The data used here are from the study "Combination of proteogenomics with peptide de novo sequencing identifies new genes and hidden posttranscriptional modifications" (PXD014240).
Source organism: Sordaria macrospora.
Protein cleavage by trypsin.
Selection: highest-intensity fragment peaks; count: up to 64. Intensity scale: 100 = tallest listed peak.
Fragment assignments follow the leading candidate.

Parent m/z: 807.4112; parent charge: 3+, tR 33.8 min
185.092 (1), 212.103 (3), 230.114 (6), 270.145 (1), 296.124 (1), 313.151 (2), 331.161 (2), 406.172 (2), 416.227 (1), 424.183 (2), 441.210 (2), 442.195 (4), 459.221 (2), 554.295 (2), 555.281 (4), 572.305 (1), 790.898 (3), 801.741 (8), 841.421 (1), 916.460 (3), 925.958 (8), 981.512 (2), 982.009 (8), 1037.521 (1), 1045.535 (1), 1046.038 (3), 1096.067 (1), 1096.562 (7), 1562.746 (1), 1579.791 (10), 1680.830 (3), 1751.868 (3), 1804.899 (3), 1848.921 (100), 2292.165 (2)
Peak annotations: 185.092 -> PS internal; 212.103 -> b2-H2O; 230.114 -> b2; 270.145 -> PAT internal; 313.151 -> b3-H2O; 331.161 -> b3; 416.227 -> y4; 441.210 -> b4-H2O; 442.195 -> b4-NH3; 459.221 -> b4; 554.295 -> b5-H2O; 555.281 -> b5-NH3; 572.305 -> b5; 801.741 -> p-NH3+++; 916.460 -> y19-NH3++; 981.512 -> y20++; 1045.535 -> y21++; 1096.067 -> y22++; 1562.746 -> y16-NH3; 1579.791 -> y16; 1680.830 -> y17; 1751.868 -> y18; 1848.921 -> b19; 2292.165 -> y23
Leading candidate: QTTQLPATPYTATAGGSTTRPSGR
Confidence in the match: probable
Alternative assignments: none in contention
Error: +1.1 ppm | Explained intensity: 81% | Backbone bonds with an ion: 10 of 23 | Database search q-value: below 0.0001